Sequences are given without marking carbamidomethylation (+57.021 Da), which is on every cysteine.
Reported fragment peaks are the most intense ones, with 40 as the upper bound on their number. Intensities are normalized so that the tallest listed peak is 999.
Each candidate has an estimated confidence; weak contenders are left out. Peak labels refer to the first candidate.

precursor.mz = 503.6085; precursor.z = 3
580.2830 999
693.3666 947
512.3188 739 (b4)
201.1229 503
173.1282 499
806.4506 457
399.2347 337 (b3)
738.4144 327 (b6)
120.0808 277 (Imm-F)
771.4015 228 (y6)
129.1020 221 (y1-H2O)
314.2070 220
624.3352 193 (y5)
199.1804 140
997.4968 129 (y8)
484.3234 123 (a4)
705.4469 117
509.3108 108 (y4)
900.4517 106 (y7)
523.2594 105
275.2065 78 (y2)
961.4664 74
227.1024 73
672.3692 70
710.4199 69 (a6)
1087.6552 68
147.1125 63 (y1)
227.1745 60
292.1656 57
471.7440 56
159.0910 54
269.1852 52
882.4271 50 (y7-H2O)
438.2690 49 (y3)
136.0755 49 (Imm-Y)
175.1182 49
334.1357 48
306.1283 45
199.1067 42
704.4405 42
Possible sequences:
- RIELPEFDAYKK (99%)
Chemical formula: C70H109N17O20
Monoisotopic mass: 1507.8035 Da
Error: +0.1 ppm
Bonds covered: 9 of 11
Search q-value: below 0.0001
Source protein: 1,3-beta-glucanosyltransferase (SMACR_00788, A0A8S9A0L5)

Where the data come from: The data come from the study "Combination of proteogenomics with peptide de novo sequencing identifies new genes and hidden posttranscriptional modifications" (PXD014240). Sample from Sordaria macrospora. Conditions of this sample: strain: R19027 (wild type); genotype: wild type; genome: PRJNA391581; material: mycelium; time: 7 days; medium: BMM liquid medium; method: trypsin digestion, pH 8. Digest: trypsin.